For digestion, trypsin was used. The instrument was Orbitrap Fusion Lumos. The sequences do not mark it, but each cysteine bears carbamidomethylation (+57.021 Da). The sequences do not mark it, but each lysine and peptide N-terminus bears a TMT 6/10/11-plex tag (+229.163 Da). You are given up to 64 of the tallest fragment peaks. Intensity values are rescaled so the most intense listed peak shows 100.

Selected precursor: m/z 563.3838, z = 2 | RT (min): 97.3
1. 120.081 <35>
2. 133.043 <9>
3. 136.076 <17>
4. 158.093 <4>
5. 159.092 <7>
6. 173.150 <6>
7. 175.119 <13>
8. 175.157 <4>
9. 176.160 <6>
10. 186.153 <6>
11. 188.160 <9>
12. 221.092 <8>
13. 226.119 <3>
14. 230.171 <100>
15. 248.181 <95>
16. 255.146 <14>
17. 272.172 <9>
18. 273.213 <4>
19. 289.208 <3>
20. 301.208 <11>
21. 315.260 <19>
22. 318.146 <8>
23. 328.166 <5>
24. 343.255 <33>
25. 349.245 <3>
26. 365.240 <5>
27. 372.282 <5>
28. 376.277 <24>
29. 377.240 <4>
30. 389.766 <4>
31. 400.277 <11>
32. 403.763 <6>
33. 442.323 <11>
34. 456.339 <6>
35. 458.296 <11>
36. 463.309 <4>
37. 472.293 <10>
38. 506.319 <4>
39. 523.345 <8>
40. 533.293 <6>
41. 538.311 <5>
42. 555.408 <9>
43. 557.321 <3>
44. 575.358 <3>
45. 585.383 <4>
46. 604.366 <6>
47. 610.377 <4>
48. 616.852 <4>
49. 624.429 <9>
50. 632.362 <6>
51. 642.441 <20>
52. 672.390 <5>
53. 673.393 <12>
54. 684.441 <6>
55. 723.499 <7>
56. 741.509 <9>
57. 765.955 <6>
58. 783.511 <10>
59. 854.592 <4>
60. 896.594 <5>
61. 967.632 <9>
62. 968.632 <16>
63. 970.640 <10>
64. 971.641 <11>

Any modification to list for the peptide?
No, nothing to report.

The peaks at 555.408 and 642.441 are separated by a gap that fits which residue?
The separation is 87.033, consistent with serine (S) at residue mass 87.032.

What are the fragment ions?
175.119 = y(1) +R; 272.172 = y(2) +P; 684.441 = y(6); 783.511 = y(7) +V; 343.255 = b(1) +L; 442.323 = b(2) +V; 555.408 = b(3) +L; 642.441 = b(4) +S; 741.509 = b(5) +V; 854.592 = b(6) +L; 158.093 = y(1)-NH3; 255.146 = y(2)-NH3; 624.429 = b(4)-H2O; 723.499 = b(5)-H2O; 315.260 = a(1); 230.171 = cleaved tag

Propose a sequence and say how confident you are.
LVLSVLPR, probability 99%

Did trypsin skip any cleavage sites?
Count: 0.

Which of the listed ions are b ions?
b1, b2, b3, b4, b5 and b6.

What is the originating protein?
Adenylate cyclase type 8 (Adcy8, P97490), residues 371 to 378.

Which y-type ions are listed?
y1, y2, y6 and y7.